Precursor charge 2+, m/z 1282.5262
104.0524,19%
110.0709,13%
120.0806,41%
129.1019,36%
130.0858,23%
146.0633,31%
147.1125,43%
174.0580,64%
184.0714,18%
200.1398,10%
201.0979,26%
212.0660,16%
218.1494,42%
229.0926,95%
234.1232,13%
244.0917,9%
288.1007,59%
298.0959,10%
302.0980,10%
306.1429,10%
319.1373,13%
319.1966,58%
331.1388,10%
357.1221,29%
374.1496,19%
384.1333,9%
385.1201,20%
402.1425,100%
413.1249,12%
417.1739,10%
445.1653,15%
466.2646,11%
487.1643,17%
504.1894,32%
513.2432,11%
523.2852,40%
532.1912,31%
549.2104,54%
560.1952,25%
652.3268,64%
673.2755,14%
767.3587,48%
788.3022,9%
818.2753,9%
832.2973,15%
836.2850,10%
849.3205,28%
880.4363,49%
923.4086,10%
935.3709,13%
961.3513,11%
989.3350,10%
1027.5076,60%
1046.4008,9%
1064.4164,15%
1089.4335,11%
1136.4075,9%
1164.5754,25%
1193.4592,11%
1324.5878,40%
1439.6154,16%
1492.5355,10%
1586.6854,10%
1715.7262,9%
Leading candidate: [Acetyl]-MNNFGNEEFDC[Carbamidomethyl]HFLDEGFTAK (99%)
Mods: acetylation on the N-terminus and carbamidomethylation on C11; Molecular formula: C112H154N28O38S2; Bonds covered: 18 of 20; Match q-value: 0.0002; Precursor neutral mass: 2563.038 Da; Order not fixed by the main ion series: G5-E7
Explained peaks: 402.1425 (b3) | 229.0926 (internal-NN) | 174.0580 (b1) | 652.3268 (y6) | 1027.5076 (y9) | 288.1007 (b2) | 319.1966 (y3) | 549.2104 (b4) | 880.4363 (y8) | 767.3587 (y7) | 147.1125 (y1) | 218.1494 (y2) | 120.0806 (F immonium) | 523.2852 (y5) | 1324.5878 (y11) | 129.1019 (y1-H2O) | 146.0633 (a1) | 849.3205 (b7) | 201.0979 (internal-NN-CO) | 1164.5754 (y10) | 130.0858 (y1-NH3) | 385.1201 (b3-NH3) | 104.0524 (M immonium) | 374.1496 (a3) | 1439.6154 (y12) | 445.1653 (internal-C[Carbamidomethyl]HF) | 832.2973 (b7-NH3) | 110.0709 (H immonium) | 319.1373 (internal-NFG) | 413.1249 (internal-DC[Carbamidomethyl]H) | 466.2646 (y4) | 513.2432 (internal-HFLD) | 200.1398 (y2-H2O) | 306.1429 (internal-GFT) | 302.0980 (internal-DEG) | 298.0959 (internal-C[Carbamidomethyl]H) | 1586.6854 (y13) | 244.0917 (internal-NE) | 1715.7262 (y14) | 384.1333 (b3-H2O)

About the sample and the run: The protein sample was treated with trypsin for digestion. Data were collected on Orbitrap Fusion Lumos.